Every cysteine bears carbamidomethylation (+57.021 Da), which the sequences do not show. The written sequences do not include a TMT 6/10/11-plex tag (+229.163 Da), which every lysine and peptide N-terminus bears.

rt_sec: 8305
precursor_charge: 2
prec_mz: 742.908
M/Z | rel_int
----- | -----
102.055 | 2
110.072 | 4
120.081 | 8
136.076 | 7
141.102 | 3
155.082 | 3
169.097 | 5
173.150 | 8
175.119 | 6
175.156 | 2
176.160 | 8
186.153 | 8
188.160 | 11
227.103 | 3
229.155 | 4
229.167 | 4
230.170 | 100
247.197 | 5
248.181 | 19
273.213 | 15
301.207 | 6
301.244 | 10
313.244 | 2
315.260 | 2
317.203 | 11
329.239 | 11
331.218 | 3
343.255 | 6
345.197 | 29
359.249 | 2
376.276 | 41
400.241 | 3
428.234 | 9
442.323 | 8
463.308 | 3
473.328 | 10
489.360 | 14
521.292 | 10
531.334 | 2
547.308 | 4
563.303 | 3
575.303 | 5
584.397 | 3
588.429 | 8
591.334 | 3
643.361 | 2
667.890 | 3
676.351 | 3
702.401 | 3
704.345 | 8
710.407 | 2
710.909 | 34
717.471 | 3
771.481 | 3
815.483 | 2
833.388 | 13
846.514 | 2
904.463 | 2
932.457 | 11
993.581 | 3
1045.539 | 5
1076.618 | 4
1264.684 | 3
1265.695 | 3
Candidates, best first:
- DM[+15.9949]FEEVLK - 99%
Modifications: oxidation on M2
Chemical formula: C61[13C]8H111N11[15N]2O20S
Monoisotopic mass: 1483.7998 Da
Share of listed intensity explained: 57%
Backbone bonds with an ion: 7 of 7
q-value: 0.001
Measured neutral mass: 1483.801 Da
Order not fixed by the main ion series: none
Peak annotations: 376.276 (y1), 489.360 (y2), 588.429 (y3), 717.471 (y4), 846.514 (y5), 993.581 (y6), 345.197 (b1), 359.249 (y1-17), 1076.618 (y7-64), 428.234 (b2-64), 575.303 (b3-64), 704.345 (b4-64), 833.388 (b5-64), 932.457 (b6-64), 1045.539 (b7-64), 317.203 (a1), 710.909 (precursor-64^2), 102.055 (immonium E), 120.081 (immonium F), 230.170 (intact tag)

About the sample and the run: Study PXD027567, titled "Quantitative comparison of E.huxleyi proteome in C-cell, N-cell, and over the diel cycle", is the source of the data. The material is from Emiliania huxleyi. Enzymatic digestion was performed using trypsin. The fragmentation method was HCD, and the measurements were made on Q Exactive HF.